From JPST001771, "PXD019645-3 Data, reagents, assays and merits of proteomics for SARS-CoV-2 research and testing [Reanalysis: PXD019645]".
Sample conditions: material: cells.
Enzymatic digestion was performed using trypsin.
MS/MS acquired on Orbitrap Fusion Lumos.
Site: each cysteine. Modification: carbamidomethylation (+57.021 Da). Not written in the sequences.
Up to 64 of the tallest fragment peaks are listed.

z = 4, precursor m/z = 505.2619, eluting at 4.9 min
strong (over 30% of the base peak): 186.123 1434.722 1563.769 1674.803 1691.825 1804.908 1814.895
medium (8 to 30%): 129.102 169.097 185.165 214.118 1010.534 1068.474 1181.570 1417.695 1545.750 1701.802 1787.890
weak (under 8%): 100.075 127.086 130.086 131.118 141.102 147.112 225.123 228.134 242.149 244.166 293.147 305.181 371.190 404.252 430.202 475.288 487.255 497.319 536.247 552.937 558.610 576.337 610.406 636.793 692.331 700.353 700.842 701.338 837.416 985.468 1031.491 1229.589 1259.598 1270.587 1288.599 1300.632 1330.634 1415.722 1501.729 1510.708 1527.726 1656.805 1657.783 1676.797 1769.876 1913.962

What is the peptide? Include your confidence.
#1 NVIQEPRPCGGPHTAVGTK (very strong, 99%)

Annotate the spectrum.
y1-H2O 129.102 | y1-NH3 130.086 | y1 147.112 | a2 186.123 | b2 214.118 | int. AVG 228.134 | int. IQ 242.149 | y3 305.181 | int. IQE 371.190 | y4 404.252 | y5 475.288 | y6 576.337 | y16-H2O^2+ 837.416 | y12 1181.570 | b12-NH3 1288.599 | y14-NH3 1417.695 | y14 1434.722 | y15-H2O 1545.750 | y15 1563.769 | y16-NH3 1674.803 | y16 1691.825 | y17-NH3 1787.890 | y17 1804.908